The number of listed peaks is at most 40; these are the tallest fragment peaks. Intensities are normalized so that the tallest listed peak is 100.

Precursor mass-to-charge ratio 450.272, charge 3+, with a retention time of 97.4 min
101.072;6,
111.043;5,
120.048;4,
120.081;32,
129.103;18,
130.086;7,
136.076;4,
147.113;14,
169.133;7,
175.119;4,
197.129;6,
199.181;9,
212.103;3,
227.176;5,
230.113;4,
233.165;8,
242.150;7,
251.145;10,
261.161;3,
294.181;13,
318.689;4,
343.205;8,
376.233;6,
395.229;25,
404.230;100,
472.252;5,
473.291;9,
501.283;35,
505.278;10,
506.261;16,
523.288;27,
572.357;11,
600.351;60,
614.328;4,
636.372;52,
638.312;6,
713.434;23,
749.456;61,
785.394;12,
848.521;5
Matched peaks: 147.11 y1, 294.18 y2, 395.23 y3, 523.29 y4, 636.37 y5, 318.69 y5²⁺, 749.46 y6, 848.52 y7, 473.29 y8²⁺, 404.23 b4, 501.28 b5, 251.15 b5²⁺, 600.35 b6, 713.43 b7, 129.10 y1-H2O, 130.09 y1-NH3, 505.28 y4-H2O, 506.26 y4-NH3, 376.23 a4, 572.36 a6, 169.13 int. PV-CO, 197.13 int. PV, 199.18 int. LL-CO, 212.10 int. QT-H2O, 227.18 int. LL, 230.11 int. QT, 242.15 int. LQ, 101.07 Imm-Q, 120.08 Imm-F
Leading candidate: KGAFPVLLQTFK
Estimated confidence: 99%
Bonds covered: 8 of 11
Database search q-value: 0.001
Protein: 5'-3' exoribonuclease 1 (XRN1, P22147)
Protein positions: 303-314
Species: Saccharomyces cerevisiae
Measured neutral mass: 1347.794 Da
Termini: one end was not made by the enzyme

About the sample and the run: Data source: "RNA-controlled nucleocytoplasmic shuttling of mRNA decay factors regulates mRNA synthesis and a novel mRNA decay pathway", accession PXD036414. Origin (species): Saccharomyces cerevisiae. The sample: treatment: anti-FLAG pull-down (bait Xrn1-FLAG); extract: SDS-PAGE in-gel tryptic digest. Digestion enzyme: trypsin. Note that the data were acquired on Q Exactive with HCD fragmentation.